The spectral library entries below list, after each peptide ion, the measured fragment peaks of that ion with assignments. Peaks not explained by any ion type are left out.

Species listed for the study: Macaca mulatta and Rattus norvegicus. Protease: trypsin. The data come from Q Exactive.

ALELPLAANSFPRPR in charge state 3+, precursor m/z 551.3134
120.081 24 imm F
157.133 58 a2
175.119 28 y1
183.149 23 internal-LP-CO
185.128 51 b2
211.143 12 internal-LP
215.138 17 internal-LE-CO
243.133 15 internal-LE
272.172 11 y2
273.118 5 internal-ANS
282.179 10 internal-PLA
314.170 28 b3
353.217 3 internal-PLAA
508.272 16 y9++
525.328 6 y4
564.816 11 y10++
604.829 10 y11-NH3++
613.343 100 y11++
669.885 16 y12++
725.399 3 y13-H2O++
734.404 23 y13++
927.483 6 y8-NH3
944.504 5 y8
998.512 9 y9-NH3
1015.549 8 y9
Match confidence: 99%

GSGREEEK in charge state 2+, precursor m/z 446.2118
84.045 23 imm E-H2O
84.081 94 imm K-NH3
102.055 46 imm E
117.066 21 a2
129.102 100 y1-H2O
130.086 57 y1-NH3
145.060 12 b2
147.112 71 y1
258.144 44 y2-H2O
276.154 33 y2
417.700 11 y7++
459.227 5 a5
487.224 11 b5
588.271 23 a6
598.252 5 b6-H2O
616.266 79 b6
717.314 25 a7
745.309 56 b7
747.356 6 y6
Match confidence: 95%